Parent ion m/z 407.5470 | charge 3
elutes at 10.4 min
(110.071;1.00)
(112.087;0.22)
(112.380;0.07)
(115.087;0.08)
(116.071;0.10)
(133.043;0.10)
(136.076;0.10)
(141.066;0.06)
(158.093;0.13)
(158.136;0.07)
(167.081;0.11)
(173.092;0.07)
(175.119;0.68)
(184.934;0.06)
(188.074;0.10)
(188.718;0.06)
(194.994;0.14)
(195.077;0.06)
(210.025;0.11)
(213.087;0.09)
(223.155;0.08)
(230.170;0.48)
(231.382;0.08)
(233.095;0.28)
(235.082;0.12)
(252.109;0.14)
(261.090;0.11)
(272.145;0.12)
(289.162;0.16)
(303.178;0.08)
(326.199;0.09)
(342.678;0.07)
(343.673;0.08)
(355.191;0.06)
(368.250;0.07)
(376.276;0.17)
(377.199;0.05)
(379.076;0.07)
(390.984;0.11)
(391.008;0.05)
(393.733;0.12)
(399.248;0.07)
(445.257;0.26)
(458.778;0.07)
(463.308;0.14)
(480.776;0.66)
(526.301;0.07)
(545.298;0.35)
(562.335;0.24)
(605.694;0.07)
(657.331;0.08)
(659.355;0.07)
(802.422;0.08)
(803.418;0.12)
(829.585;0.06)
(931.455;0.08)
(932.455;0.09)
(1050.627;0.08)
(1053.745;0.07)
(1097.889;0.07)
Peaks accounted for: 175.12 -> y1 +R, 289.16 -> y2 +N, 445.26 -> y5++ +NK(tmt)E, 480.78 -> y6++ +A, 545.30 -> y7++ +E, 261.09 -> b2 +ME, 158.09 -> y1-NH3, 233.10 -> a2, 112.09 -> R-NH3 immonium, 230.17 -> tag ion
Potential peptides:
1) MEANK(tmt)ENR: 0.99
PTMs: a TMT 6/10/11-plex tag on K5
Elemental formula: C46[13C]4H86N15[15N]O17S
Monoisotopic mass: 1219.6182 Da
Matched intensity: 38%
Backbone bonds with an ion: 5 of 7
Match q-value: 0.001
Species: Mus musculus
Observed mass: 1219.619 Da
Order not fixed by the main ion series: N4-E6

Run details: Species sampled: Mus musculus. Tissue lysis in RIPA, acetone precipitation, trypsin digestion, TMT11plex labelling, ZIC-HILIC glycopeptide enrichment; Vanquish Neo nanoLC, Orbitrap Exploris 240, DDA stepped HCD. Sample details: strain: C57BL/6N; sex: male and female mixed in TMT set. The peptides come from proteins digested with trypsin. Measured on Orbitrap Exploris 240 (HCD).